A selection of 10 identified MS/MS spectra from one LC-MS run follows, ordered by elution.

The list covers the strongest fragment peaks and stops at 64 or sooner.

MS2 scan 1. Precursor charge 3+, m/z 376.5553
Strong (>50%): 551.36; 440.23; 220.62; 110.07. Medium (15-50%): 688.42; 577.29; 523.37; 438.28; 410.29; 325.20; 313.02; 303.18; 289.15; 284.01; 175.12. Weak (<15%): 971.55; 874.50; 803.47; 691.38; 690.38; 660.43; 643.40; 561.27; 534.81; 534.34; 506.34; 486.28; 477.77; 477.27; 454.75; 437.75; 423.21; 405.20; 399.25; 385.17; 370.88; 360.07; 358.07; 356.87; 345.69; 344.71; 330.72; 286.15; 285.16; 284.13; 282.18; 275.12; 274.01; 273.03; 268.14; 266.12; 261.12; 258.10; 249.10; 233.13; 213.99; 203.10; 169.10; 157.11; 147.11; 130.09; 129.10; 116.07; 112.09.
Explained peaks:
y1 175.12
y2 303.18
y3 440.23
y3++ 220.62
y4 577.29
y4++ 289.15
y5 690.38
y5++ 345.69
y6 803.47
y7 874.50
y7++ 437.75
y8 971.55
y8++ 486.28
b3 325.20
b4 438.28
b5 551.36
b6 688.42
b6++ 344.71
b8++ 477.27
y1-H2O 157.11
y2-H2O 285.16
y2-NH3 286.15
y3-NH3 423.21
y8-NH3++ 477.77
b5-NH3 534.34
a4 410.29
a5 523.37
a6 660.43
prec-NH3+++ 370.88
int. PA 169.10
int. HQ 266.12
int. HH 275.12
int. PAL 282.18
imm. H 110.07
imm. R-NH3 112.09
Best candidate: RPALLHHQR
Confidence: 99%
Competing matches: none
Elemental formula: C49H82N20O11
Calculated monoisotopic mass: 1126.6472 Da
Protein: Zinc finger protein 324B (ZNF324B, Q6AW86)
Residues: 493-501
Observed mass: 1126.644 Da

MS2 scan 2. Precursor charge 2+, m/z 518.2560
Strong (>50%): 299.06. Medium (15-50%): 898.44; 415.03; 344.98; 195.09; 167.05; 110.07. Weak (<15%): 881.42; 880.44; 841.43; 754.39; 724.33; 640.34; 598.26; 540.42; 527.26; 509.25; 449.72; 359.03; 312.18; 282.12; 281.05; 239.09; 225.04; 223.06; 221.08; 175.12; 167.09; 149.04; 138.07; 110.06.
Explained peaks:
y1 175.12
y2 312.18
y4 527.26
y5 640.34
y6 754.39
y7 841.43
y8 898.44
y8++ 449.72
b2 195.09
b3 282.12
b5 509.25
b7 724.33
y8-H2O 880.44
y8-NH3 881.42
a2 167.09
imm. H 110.07
Best candidate: HGSNLSQHR
Confidence: 99%
Competing matches: none
Elemental formula: C41H66N18O14
Calculated monoisotopic mass: 1034.5006 Da
Observed mass: 1034.497 Da

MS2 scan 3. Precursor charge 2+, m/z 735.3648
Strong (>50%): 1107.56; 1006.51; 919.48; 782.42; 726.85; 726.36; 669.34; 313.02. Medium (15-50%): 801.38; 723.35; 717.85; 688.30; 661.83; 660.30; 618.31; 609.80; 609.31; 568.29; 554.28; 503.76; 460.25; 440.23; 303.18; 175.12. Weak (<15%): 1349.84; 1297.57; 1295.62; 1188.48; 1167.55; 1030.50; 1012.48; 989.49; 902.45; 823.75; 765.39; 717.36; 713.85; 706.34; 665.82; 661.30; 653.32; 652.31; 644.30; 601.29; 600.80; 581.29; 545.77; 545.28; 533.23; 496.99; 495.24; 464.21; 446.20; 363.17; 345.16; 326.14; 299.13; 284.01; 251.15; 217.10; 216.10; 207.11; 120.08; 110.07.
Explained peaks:
y1 175.12
y2 303.18
y3 440.23
y4 568.29
y5 669.34
y6 782.42
y7 919.48
y7++ 460.25
y8 1006.51
y8++ 503.76
y9 1107.56
y9++ 554.28
y10++ 618.31
y11++ 661.83
b3 363.17
b4 464.21
b6 688.30
b7 801.38
b9 1030.50
b10 1167.55
b11 1295.62
y5-NH3 652.31
y8-NH3 989.49
y8-NH3++ 495.24
y9-H2O++ 545.28
y9-NH3++ 545.77
y10-H2O++ 609.31
y10-NH3++ 609.80
y11-NH3++ 653.32
b2-H2O 217.10
b3-H2O 345.16
b4-H2O 446.20
b5-H2O 533.23
b9-H2O 1012.48
a2 207.11
prec-H2O++ 726.36
prec-NH3++ 726.85
int. SQ 216.10
int. HL 251.15
imm. H 110.07
imm. F 120.08
Best candidate: FSQTSHLTQHQR
Confidence: 99%
Competing matches: none
Elemental formula: C62H96N22O20
Calculated monoisotopic mass: 1468.7171 Da
Observed mass: 1468.715 Da

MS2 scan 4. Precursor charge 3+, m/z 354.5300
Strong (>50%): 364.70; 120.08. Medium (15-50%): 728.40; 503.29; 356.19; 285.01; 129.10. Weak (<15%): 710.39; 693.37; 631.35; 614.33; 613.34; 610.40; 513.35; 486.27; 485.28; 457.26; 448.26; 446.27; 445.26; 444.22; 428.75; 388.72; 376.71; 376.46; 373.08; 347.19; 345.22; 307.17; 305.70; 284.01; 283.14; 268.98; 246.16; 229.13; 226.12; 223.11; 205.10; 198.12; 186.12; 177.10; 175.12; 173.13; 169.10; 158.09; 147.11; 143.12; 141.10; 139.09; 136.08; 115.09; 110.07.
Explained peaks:
y1 175.12
y2 246.16
y3 345.22
y4 446.27
y5 503.29
y6 631.35
y7 728.40
y7++ 364.70
y8++ 428.75
y9++ 457.26
b2 205.10
y1-NH3 158.09
y2-NH3 229.13
y5-H2O 485.28
y6-H2O 613.34
y6-NH3 614.33
y6-H2O++ 307.17
y7-H2O 710.39
y7-NH3++ 356.19
y9-H2O++ 448.26
a2 177.10
int. GK 186.12
int. PQ-CO 198.12
int. PQ 226.12
int. PQG 283.14
imm. F 120.08
Best candidate: FGKPQGTVAR selected as M+1
Confidence: 90%
Competing matches: none
Elemental formula: C47H77N15O13
Calculated monoisotopic mass: 1059.5825 Da
Observed mass: 1060.568 Da (M+1 peak)

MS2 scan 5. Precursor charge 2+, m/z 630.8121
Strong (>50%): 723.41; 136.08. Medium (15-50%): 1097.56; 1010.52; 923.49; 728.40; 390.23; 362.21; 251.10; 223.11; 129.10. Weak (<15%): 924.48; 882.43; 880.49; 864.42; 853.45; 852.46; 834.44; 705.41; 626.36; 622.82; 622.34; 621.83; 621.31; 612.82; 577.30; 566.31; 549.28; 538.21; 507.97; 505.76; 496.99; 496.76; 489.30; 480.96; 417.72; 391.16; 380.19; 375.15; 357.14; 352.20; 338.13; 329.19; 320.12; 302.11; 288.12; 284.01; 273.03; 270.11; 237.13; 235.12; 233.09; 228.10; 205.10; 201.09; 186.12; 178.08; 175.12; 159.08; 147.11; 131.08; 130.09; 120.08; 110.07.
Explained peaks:
y1 147.11
y4 390.23
y5 489.30
y6 626.36
y7 723.41
y7++ 362.21
y9 923.49
y10 1010.52
y10++ 505.76
y11 1097.56
y11++ 549.28
b2 251.10
b3 338.13
b5 538.21
y1-H2O 129.10
y1-NH3 130.09
y7-H2O 705.41
y8-H2O 834.44
y8-H2O++ 417.72
y10-H2O++ 496.76
b2-H2O 233.09
b3-H2O 320.12
b4-H2O 391.16
a2 223.11
int. SA-CO 131.08
int. SA 159.08
int. AE 201.09
int. PH 235.12
int. HV 237.13
int. SAE-H2O 270.11
int. SAE 288.12
int. SSAE 375.15
imm. H 110.07
imm. Y 136.08
Best candidate: YSSAEPHVSGVK
Confidence: 99%
Competing matches: none
Elemental formula: C55H85N15O19
Calculated monoisotopic mass: 1259.6146 Da
Protein: Transcription intermediary factor 1-beta (TRIM28, Q13263)
Residues: 458-469
Observed mass: 1259.610 Da

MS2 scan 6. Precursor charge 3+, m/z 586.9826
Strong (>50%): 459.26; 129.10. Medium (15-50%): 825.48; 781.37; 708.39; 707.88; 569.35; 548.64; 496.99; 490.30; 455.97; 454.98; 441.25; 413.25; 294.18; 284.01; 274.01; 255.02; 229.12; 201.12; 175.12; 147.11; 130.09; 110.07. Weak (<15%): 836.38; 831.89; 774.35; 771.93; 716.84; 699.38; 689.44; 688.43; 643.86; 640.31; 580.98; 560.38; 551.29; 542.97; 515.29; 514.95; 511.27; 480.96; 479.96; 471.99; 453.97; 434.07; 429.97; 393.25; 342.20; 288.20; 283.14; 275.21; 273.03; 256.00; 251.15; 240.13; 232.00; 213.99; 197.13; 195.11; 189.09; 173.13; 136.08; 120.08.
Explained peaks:
y1 147.11
y2 275.21
y5 560.38
y6 688.43
y7 825.48
y7++ 413.25
y12++ 707.88
y13++ 771.93
y14+++ 548.64
y1-H2O 129.10
y1-NH3 130.09
y12-NH3++ 699.38
a2 189.09
prec-H2O+++ 580.98
imm. H 110.07
imm. F 120.08
y12++ isotope 708.39
Best candidate: DTKEDVFVHQTAIKK
Confidence: 99%
Competing matches: none
Elemental formula: C78H127N21O25
Calculated monoisotopic mass: 1757.9312 Da
Observed mass: 1757.926 Da

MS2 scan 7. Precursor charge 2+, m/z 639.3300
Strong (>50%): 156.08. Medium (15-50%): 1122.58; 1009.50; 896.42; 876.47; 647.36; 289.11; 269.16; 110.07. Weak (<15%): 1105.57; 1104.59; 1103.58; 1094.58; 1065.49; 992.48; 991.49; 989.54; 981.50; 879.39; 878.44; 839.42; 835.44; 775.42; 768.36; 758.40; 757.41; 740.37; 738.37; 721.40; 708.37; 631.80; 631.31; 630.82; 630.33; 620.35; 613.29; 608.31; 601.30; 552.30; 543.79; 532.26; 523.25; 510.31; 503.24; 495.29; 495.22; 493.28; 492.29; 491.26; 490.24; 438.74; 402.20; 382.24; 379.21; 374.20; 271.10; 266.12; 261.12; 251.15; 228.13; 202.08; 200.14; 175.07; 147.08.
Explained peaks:
y1 156.08
y2 269.16
y3 382.24
y4 510.31
y5 647.36
y6 775.42
y7 876.47
y7++ 438.74
y8 989.54
y9 1103.58
y9++ 552.30
b2 175.07
b3 289.11
b4 402.20
b5 503.24
b6 631.31
b7 768.36
b8 896.42
b9 1009.50
b10 1122.58
y2-H2O 251.15
y4-H2O 492.29
y4-NH3 493.28
y6-NH3 758.40
y9-NH3++ 543.79
b3-H2O 271.10
b6-H2O 613.29
b8-NH3 879.39
b9-H2O 991.49
b9-NH3 992.48
a2 147.08
a3 261.12
a4 374.20
a7 740.37
a9 981.50
prec-H2O++ 630.33
prec-NH3++ 630.82
int. NL-CO 200.14
int. SN 202.08
int. NL 228.13
int. QH 266.12
int. HQL 379.21
imm. H 110.07
Best candidate: SSNLTQHQLLH
Confidence: 99%
Competing matches: none
Elemental formula: C54H88N18O18
Calculated monoisotopic mass: 1276.6524 Da
Observed mass: 1276.645 Da

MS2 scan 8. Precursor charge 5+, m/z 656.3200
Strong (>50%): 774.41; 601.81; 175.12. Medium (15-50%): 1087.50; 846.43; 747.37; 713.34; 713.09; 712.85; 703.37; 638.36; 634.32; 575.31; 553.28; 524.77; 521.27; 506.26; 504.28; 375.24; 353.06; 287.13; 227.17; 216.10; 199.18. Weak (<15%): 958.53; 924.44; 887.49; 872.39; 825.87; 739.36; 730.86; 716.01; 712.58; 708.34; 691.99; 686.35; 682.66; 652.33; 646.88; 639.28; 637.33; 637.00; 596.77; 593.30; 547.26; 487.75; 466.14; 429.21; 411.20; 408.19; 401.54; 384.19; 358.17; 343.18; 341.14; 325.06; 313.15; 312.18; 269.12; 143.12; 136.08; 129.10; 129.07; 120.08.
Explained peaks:
y1 175.12
y2 312.18
y4 506.26
y5 634.32
y9++ 524.77
y10++ 553.28
y11++ 601.81
y11+++ 401.54
y12++ 652.33
y11-NH3++ 593.30
b11-H2O++ 686.35
int. TNA-H2O 269.12
int. TNA 287.13
int. TNAA 358.17
imm. F 120.08
Best candidate: (carb)-HQRIHTTEKTNAAAPDC(cam)TPGPGFLQGHHR
Confidence: 90%
Competing matches: none
Elemental formula: C138H213N49O43S
Calculated monoisotopic mass: 3276.5708 Da
Protein: Zinc finger protein 324B (ZNF324B, Q6AW86)
Residues: 499-527
Observed mass: 3276.564 Da

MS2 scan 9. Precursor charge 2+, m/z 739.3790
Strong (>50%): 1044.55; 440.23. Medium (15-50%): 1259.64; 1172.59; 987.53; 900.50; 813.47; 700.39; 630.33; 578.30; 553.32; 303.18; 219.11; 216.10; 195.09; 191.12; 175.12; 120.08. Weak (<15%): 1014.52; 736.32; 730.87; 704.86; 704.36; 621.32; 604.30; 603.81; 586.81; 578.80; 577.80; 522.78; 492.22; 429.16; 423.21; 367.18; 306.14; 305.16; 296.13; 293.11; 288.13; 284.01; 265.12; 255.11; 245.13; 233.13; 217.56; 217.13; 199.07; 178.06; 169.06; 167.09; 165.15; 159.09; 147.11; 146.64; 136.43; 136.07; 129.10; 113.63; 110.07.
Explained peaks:
y1 175.12
y2 303.18
y3 440.23
y4 553.32
y5 700.39
y6 813.47
y7 900.50
y8 987.53
y9 1044.55
y9++ 522.78
y10++ 586.81
y11 1259.64
y11++ 630.33
b2 219.11
b3 306.14
y3-NH3 423.21
y10-H2O++ 577.80
y10-NH3++ 578.30
y11-H2O++ 621.32
b3-H2O 288.13
a2 191.12
prec-NH3++ 730.87
int. SQ 216.10
imm. H 110.07
imm. F 120.08
Best candidate: AFSQGSSLFLHQR
Confidence: 99%
Competing matches: none
Elemental formula: C66H100N20O19
Calculated monoisotopic mass: 1476.7474 Da
Protein: Zinc finger protein 324B (ZNF324B, Q6AW86)
Residues: 405-417
Observed mass: 1476.743 Da

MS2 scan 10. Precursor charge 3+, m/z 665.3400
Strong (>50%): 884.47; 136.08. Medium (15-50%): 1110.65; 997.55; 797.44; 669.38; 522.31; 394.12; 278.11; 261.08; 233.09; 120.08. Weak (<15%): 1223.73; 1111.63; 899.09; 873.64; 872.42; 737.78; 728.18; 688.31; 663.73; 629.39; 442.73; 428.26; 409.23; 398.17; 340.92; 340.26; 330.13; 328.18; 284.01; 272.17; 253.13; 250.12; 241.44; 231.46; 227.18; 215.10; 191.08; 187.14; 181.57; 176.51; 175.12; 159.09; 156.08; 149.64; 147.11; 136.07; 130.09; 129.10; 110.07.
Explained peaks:
y1 156.08
y2 253.13
y3 409.23
y4 522.31
y5 669.38
y6 797.44
y7 884.47
y7++ 442.73
y8 997.55
y9 1110.65
y10 1223.73
b2 278.11
b2-NH3 261.08
a2 250.12
int. DV 215.10
int. LL 227.18
int. DVL 328.18
int. DDV 330.13
int. LLL 340.26
int. YDD 394.12
imm. H 110.07
imm. F 120.08
imm. Y 136.08
Best candidate: YNYDDVLLLSQFIRPH selected as M+1
Confidence: 90%
Competing matches: none
Elemental formula: C93H137N23O26
Calculated monoisotopic mass: 1992.0105 Da
Protein: Large ribosomal subunit protein mL66 (MRPS18A, Q9NVS2)
Residues: 81-96
Observed mass: 1992.998 Da (M+1 peak)

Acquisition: The sample was taken from Homo sapiens. The method of fragmentation was HCD.